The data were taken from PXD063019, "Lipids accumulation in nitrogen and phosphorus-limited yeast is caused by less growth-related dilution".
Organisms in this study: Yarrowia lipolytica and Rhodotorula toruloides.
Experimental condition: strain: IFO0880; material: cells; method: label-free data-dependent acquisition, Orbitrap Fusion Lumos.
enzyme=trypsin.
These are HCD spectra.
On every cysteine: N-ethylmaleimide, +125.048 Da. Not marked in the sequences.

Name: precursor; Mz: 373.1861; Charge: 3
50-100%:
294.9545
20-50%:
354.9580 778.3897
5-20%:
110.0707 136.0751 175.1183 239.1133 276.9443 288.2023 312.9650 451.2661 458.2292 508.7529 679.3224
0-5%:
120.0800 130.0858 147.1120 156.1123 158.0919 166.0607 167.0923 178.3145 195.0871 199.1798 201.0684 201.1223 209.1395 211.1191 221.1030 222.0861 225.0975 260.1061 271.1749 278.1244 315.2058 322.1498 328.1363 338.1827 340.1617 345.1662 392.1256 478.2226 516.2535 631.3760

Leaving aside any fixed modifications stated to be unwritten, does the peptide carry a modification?
No, there is none to report.

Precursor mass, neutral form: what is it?
It is 1116.536 Da, since (m/z − 1.00728) × 3 gives that value.

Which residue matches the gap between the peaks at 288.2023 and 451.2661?
The interval measures 163.0638 and matches tyrosine (Y), residue mass 163.0633.

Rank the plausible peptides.
TTHVCYLR
Probability correct: 99%

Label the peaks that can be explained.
{"778.39": "y5", "679.32": "y4", "458.23": "y6^2", "508.75": "y7^2", "175.12": "y1", "451.27": "y3", "110.07": "imm. H", "288.20": "y2", "136.08": "imm. Y", "322.15": "b3-H2O", "338.18": "THV internal", "158.09": "y1-NH3", "340.16": "b3", "271.17": "y2-NH3"}

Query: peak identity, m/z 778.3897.
At m/z 778.3897: y5, corresponding to the last 5 residues (VCYLR), charge 1+.